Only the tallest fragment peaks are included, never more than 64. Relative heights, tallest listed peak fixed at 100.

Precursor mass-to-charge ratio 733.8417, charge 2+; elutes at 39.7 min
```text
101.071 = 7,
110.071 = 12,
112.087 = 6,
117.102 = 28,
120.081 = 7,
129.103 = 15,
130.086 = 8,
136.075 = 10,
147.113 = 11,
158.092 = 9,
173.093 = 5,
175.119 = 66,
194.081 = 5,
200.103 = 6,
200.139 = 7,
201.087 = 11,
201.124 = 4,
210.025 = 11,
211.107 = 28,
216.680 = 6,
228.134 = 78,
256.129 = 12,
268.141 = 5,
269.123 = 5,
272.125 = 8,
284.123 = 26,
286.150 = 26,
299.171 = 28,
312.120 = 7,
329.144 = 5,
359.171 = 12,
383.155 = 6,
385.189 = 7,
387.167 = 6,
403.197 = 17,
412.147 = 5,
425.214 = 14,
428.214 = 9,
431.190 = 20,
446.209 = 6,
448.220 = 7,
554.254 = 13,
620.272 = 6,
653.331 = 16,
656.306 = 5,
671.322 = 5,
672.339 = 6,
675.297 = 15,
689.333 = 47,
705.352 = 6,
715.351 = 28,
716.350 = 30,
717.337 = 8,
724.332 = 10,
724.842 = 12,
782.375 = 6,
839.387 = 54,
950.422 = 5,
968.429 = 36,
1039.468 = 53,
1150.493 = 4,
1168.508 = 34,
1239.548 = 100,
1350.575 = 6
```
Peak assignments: 175.119 y1 +R, 425.214 y3 +SY, 554.254 y4 +E, 653.331 y5 +V, 782.375 y6 +E, 839.387 y7 +G, 968.429 y8 +E, 1039.468 y9 +A, 1168.508 y10 +E, 1239.548 y11 +A, 620.272 y11++, 228.134 b2 +VQ, 299.171 b3 +A, 428.214 b4 +E, 158.092 y1-NH3, 950.422 y8-H2O, 1150.493 y10-H2O, 1350.575 y12-NH3, 675.297 y12-H2O++, 211.107 b2-NH3, 200.139 a2, 724.842 precursor-H2O++, 173.093 int. AE-CO, 200.103 int. QA, 201.087 int. AE, 272.125 int. AEA, 329.144 int. QAE, 101.071 Q immonium, 112.087 R-NH3 immonium, 136.075 Y immonium
ID: VQAEAEGEVESYR
Certainty: confident, 99%
Could also be: none found
Formula: C61H95N17O25 | Calculated monoisotopic mass: 1465.6685 Da | Share of listed intensity explained: 61% | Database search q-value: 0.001 | Organism: Mus musculus | Measured neutral mass: 1465.669 Da | Specificity: one end was not made by the enzyme

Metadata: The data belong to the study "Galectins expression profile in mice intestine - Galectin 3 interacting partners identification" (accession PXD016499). Material from Mus musculus was analysed. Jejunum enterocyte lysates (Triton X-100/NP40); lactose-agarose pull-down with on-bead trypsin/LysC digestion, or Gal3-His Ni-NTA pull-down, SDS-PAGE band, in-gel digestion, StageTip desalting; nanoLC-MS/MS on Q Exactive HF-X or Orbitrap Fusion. Sample details: strain: C57BL/6; material: jejunum enterocytes. Enzyme used for proteolysis: trypsin. The technique used to fragment the peptides was HCD.